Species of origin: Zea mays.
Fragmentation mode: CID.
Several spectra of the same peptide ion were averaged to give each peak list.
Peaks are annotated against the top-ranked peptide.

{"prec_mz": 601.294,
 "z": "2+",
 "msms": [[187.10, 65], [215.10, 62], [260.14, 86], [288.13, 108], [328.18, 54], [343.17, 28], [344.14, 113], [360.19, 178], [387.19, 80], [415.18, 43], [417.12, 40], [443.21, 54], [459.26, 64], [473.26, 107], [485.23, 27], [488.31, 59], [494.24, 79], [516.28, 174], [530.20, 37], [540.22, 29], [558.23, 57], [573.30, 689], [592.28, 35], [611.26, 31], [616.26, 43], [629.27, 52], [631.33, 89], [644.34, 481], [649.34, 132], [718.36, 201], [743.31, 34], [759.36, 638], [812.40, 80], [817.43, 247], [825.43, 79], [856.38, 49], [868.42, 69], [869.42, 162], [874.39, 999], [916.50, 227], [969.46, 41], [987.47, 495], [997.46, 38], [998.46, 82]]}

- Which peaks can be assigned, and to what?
  360.19 (y4); 459.26 (y5 +V); 516.28 (y6 +G); 573.30 (y7 +G); 644.34 (y8 +A); 759.36 (y9 +D); 874.39 (y10 +D); 987.47 (y11 +L); 494.24 (y11^2); 215.10 (b2 +DV); 328.18 (b3 +L); 443.21 (b4 +D); 558.23 (b5 +D); 629.27 (b6 +A); 743.31 (b8 +GG); 343.17 (y4-NH3); 856.38 (y10-H2O); 969.46 (y11-H2O); 485.23 (y11-H2O^2); 540.22 (b5-H2O); 611.26 (b6-H2O); 187.10 (a2); 592.28 (precursor-H2O^2); 344.14 (int LDD); 415.18 (int LDDA)

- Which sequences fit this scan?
  DVLDDAGGVGGAR - 99%

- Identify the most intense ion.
  That's y10 at m/z 874.39, in other words the last 10 residues (DDAGGVGGAR), charge 1+.